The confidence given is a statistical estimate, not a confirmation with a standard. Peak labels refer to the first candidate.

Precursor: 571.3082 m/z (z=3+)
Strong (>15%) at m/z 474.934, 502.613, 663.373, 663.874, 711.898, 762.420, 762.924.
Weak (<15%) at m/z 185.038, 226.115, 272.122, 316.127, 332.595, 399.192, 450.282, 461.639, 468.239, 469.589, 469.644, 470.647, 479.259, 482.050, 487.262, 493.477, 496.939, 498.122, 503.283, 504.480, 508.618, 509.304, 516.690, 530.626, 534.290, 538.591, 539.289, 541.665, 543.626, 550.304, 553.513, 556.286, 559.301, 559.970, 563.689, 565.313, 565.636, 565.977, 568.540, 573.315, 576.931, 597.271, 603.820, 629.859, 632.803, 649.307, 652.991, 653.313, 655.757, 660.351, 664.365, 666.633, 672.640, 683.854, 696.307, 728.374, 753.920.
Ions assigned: 450.282 (y3), 565.313 (y4), 728.374 (y5), 663.373 (y11(2+)), 711.898 (y12(2+)), 474.934 (y12(3+)), 762.420 (y13(2+)), 508.618 (y13(3+)), 753.920 (y13-NH3(2+)), 272.122 (b3-H2O), 565.636 (precursor-NH3(3+)), 663.874 (y11(2+) M+1), 762.924 (y13(2+) M+1)
Top candidate: STTPGGTRIIYDRKF
Certainty: probable
Close rivals: -
Intensity explained: 64%
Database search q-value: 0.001
Order not shown by the fragments: S1-T2, G5-I10, R13-F15

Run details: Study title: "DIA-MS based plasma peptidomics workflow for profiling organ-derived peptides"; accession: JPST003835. Sample source (organism): Mus musculus. Recorded for this sample: material: pancreas; extract: endogenous peptide extract. No enzymatic digestion preceded the measurement of these peptides. Measured on timsTOF HT.